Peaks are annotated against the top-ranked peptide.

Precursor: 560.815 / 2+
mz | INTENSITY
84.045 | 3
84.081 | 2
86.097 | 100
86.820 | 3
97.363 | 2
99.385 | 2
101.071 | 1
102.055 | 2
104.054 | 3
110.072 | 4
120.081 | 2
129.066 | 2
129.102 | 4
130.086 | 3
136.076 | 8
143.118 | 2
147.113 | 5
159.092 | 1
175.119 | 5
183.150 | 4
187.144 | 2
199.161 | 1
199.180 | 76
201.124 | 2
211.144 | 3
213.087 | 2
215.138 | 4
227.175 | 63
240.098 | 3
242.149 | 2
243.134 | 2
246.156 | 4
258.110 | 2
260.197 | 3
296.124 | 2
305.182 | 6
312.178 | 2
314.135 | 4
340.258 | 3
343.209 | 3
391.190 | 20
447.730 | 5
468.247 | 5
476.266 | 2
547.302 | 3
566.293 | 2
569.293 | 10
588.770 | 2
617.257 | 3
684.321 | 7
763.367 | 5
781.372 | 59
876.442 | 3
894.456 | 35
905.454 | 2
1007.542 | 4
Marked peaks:
m/z 84.081: Imm-K-NH3
m/z 86.097: Imm-L/I
m/z 129.102: y1-H2O
m/z 130.086: y1-NH3
m/z 136.076: Imm-Y
m/z 147.113: y1
m/z 183.150: int LP-CO
m/z 199.180: a2
m/z 211.144: int LP
m/z 213.087: int PD
m/z 227.175: b2
m/z 296.124: int PDT-H2O
m/z 305.182: y3
m/z 314.135: int PDT
m/z 340.258: b3
m/z 391.190: y7^2
m/z 447.730: y8^2
m/z 468.247: y4
m/z 569.293: y5
m/z 684.321: y6
m/z 763.367: y7-H2O
m/z 781.372: y7
m/z 876.442: y8-H2O
m/z 894.456: y8
m/z 1007.542: y9
Sequences that fit:
* IILPDTYGTK, probability 0.99
Modifications: none
Chemical formula: C52H85N11O16
Calculated mass: 1119.6176 Da
Bond coverage: 8 of 9
Source protein: Nicotinate phosphoribosyltransferase (pncB, A1B0C0)
Protein positions: 282-291
Organism: Paracoccus denitrificans

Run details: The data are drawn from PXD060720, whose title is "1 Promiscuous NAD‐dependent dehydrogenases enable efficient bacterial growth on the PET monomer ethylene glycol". Sample: Paracoccus denitrificans SD1. Sample conditions: material: cells. Protease: trypsin. Precursors were fragmented using HCD; instrument: Orbitrap Exploris 480.